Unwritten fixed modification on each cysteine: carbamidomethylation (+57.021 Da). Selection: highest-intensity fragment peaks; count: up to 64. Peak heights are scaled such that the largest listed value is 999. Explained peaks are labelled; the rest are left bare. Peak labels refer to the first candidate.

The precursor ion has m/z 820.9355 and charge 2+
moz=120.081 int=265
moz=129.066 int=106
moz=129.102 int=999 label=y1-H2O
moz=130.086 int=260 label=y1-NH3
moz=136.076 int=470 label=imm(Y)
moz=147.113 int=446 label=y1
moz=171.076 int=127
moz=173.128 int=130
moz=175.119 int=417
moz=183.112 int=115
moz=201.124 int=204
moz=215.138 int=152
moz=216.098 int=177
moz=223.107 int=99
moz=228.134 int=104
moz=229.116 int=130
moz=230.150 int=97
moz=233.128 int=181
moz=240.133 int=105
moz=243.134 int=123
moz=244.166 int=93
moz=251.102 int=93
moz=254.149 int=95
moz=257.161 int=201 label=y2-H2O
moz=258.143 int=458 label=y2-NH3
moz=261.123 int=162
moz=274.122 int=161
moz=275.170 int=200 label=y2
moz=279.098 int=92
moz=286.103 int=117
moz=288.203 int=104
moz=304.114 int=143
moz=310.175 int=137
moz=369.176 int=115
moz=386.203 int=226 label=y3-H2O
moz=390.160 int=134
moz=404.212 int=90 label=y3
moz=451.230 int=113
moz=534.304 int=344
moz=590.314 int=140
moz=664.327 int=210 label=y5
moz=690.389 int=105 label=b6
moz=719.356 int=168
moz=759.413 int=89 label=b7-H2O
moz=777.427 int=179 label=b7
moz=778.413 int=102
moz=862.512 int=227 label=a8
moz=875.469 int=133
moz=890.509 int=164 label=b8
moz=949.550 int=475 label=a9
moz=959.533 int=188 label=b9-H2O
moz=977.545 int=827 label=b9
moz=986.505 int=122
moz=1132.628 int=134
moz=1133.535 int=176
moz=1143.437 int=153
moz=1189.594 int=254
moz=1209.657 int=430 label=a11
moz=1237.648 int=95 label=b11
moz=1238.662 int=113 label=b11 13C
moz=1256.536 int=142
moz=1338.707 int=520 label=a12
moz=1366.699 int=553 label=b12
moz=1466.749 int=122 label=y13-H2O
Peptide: RGVITYSLSPYEQK 0.99
Mods: none; Molecular formula: C74H117N19O23; Calculated monoisotopic mass: 1639.8570 Da; Precursor error: -0.3 ppm; Backbone bonds with an ion: 7 of 13; From protein: Cytochrome b-c1 complex subunit 8 (G4VIZ2); Residues whose order the peaks leave open: R1-Y6, P10-Y11

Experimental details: Derived from Schistosoma mansoni. Sample details: material: male posterior third (back end); time: adult, 45 days after mouse infection; sex: male. Digestion was done with trypsin.